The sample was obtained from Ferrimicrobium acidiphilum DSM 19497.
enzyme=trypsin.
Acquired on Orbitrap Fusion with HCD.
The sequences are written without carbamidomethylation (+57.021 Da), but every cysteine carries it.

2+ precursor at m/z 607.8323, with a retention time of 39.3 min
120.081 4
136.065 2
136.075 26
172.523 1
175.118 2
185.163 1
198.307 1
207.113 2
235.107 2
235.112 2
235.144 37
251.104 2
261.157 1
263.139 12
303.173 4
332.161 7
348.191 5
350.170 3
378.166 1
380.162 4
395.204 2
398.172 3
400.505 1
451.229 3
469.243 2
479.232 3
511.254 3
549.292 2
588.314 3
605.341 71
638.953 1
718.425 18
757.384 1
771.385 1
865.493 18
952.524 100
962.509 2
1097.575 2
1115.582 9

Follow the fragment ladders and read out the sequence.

Given a precursor m/z of 607.8323 and a charge of 2+, the neutral mass equals 1213.650 Da.

In the y series, reading runs from the C-terminus and begins at water plus a proton (19.018):
y1 175.118: +156.100 = R
y3 395.204: +220.086 = a gap, perhaps G + Y
y5 605.341: +210.137 = a gap, perhaps L/I + P
y6 718.425: +113.084 = L/I
y7 865.493: +147.068 = F
y8 952.524: +87.031 = S
y9 1115.582: +163.058 = Y
From the last y ion up to MH+: 99.08 = V

b series, N-terminal end first, starting from the mass of a proton (1.007):
b2 263.139: +262.132 = a gap, perhaps V + Y
b3 350.170: +87.031 = S

Reading, N- to C-terminus: VYSFL<210.137><220.086>R (unresolved stretches are given as masses). Mass does not tell L from I, so L stands for either.

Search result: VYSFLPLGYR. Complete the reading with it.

210.137 Da is PL, whose residues add up to 210.137.
220.086 Da is GY, whose residues add up to 220.085.
Whole peptide: calculated 1213.650 Da, measured 1213.650.

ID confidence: 0.99
Explained peaks: 120.081 [immonium F], 136.075 [immonium Y], 175.118 [y1], 207.113 [internal SF-CO], 235.107 [internal SF], 235.144 [a2], 251.104 [internal YS], 261.157 [internal FL], 263.139 [b2], 303.173 [y5^2+], 332.161 [b3-H2O], 348.191 [internal SFL], 350.170 [b3], 380.162 [internal YSF-H2O], 395.204 [y3], 398.172 [internal YSF], 479.232 [b4-H2O], 511.254 [internal YSFL], 549.292 [y9-H2O^2+], 588.314 [y5-NH3], 605.341 [y5], 718.425 [y6], 865.493 [y7], 952.524 [y8], 1097.575 [y9-H2O], 1115.582 [y9]